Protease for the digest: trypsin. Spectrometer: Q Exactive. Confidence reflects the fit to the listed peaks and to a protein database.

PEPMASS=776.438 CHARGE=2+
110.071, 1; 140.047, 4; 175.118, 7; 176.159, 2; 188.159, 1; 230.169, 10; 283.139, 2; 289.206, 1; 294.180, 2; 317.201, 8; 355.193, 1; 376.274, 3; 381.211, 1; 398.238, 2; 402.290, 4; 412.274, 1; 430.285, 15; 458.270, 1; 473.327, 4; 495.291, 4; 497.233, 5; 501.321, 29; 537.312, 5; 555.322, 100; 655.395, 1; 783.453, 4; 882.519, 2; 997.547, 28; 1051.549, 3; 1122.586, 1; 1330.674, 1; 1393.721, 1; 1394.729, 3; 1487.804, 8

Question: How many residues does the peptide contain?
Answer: Length: 13 residues.

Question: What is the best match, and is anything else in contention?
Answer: {"[TMT6plex]-SLAPGQVDPPVSR": "near certain, 99%"}

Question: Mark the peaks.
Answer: 555.322 y5, 501.321 b3, 997.547 b8, 430.285 b2, 230.169 intact tag, 317.201 b1, 175.118 y1, 537.312 y5-H2O, 497.233 int(PGQVD), 473.327 a3, 783.453 b6, 402.290 a2, 1051.549 y10, 283.139 int(PGQ), 294.180 int(PPV), 882.519 b7, 289.206 a1, 458.270 y4, 381.211 int(PPVS), 655.395 b5, 1122.586 y11, 412.274 b2-H2O

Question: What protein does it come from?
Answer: Voltage-dependent calcium channel alpha-2/delta subunit conserved region domain-containing protein (NEMVEDRAFT_v1g199711, A7RNH2), residues 340 to 352.